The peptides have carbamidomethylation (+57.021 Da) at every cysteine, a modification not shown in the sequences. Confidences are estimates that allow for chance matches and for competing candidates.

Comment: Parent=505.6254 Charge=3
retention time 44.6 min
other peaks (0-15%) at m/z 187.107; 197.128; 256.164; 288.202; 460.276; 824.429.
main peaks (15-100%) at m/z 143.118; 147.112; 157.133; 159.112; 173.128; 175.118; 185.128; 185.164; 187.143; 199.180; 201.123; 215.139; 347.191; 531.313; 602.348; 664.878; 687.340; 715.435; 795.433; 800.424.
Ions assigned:
602.348,y6+
800.424,b7+
687.340,b6+
159.112,a2+
664.878,y12++
347.191,y3+
531.313,y5+
157.133,internal IA-CO
147.112,y1+
715.435,y7+
185.128,internal IA
460.276,y4+
187.107,b2+
256.164,internal IAA
Candidates:
1. SVNRTELIAAIAEK [high, 99%]
Modified residues: none | Formula: C65H115N19O22 | Calculated monoisotopic mass: 1513.8464 Da | Precursor mass error: +5.3 ppm | Bond coverage: 8 of 13 | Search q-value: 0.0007 | Observed mass: 1513.854 Da | Order not fixed by the main ion series: S1-V2, N3-E6, A12-E13

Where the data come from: The sample: organism: Homo sapiens; material: dental calculus (ancient). For digestion, trypsin was used. Instrument: Q Exactive HF.